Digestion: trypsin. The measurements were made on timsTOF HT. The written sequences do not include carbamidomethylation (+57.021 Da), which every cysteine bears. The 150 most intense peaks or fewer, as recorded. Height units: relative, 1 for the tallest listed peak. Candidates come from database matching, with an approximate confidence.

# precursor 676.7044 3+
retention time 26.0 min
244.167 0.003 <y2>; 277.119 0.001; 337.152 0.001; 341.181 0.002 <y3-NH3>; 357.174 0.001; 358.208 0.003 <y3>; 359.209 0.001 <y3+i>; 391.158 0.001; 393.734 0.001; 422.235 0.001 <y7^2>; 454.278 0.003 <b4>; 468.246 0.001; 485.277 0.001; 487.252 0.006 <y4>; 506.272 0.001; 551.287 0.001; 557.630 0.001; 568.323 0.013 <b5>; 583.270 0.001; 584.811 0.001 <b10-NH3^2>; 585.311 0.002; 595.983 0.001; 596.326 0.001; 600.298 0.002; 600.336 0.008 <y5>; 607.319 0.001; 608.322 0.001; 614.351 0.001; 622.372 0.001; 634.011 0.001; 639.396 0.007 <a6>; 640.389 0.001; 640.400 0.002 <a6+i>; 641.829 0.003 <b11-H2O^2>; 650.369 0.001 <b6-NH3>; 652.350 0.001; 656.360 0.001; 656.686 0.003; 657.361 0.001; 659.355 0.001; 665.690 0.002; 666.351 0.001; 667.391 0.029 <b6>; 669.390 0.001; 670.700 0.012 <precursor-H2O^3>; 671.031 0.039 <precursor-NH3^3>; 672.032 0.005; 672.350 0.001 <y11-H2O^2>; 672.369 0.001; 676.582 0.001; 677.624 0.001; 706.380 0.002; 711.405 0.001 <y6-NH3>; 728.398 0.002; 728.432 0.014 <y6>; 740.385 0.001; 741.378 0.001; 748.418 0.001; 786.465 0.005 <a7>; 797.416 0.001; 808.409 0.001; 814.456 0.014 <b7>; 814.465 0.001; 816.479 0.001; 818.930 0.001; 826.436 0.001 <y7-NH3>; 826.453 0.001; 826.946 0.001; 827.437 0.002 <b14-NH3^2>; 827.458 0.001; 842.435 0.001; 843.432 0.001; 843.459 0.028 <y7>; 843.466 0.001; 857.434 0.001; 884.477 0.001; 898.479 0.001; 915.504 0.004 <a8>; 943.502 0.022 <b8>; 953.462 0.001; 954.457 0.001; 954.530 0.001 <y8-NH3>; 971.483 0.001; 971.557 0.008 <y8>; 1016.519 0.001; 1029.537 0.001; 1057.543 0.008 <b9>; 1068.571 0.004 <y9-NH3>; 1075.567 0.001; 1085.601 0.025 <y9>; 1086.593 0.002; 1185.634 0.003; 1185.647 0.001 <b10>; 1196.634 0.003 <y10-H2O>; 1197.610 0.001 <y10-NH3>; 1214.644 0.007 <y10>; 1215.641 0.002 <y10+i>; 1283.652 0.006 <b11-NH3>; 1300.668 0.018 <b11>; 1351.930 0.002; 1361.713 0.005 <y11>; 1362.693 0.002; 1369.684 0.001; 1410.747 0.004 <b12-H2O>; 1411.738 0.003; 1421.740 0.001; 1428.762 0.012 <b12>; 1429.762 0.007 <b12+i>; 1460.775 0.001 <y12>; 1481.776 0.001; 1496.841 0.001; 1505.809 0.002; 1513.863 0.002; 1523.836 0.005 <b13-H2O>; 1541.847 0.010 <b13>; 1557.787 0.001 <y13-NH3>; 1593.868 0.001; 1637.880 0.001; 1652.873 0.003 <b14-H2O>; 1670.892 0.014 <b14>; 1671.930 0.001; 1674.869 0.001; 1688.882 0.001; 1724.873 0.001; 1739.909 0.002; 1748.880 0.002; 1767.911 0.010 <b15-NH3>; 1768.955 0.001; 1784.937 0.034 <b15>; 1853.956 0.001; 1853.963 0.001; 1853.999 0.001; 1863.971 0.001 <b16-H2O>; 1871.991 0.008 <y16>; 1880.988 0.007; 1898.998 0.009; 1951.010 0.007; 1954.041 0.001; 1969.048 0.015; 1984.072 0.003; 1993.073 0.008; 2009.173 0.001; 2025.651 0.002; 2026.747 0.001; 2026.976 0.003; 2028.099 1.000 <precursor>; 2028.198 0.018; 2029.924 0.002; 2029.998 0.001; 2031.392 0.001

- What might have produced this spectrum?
  RPTVNVFENKN(+0.98)KIENPK
Certainty: 0.98

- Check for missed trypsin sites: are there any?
  2 missed: after K10 and K12.

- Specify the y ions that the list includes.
  y2, y3, y4, y5, y6, y7, y8, y9, y10, y11, y12 and y16.

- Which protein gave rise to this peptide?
  T9SS C-terminal target domain-containing protein (D1632_11050, A0A3M7LD22), residues 31 to 47 (other genes whose proteins hold it: 1).

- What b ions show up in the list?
  b4, b5, b6, b7, b8, b9, b10, b11, b12, b13, b14 and b15.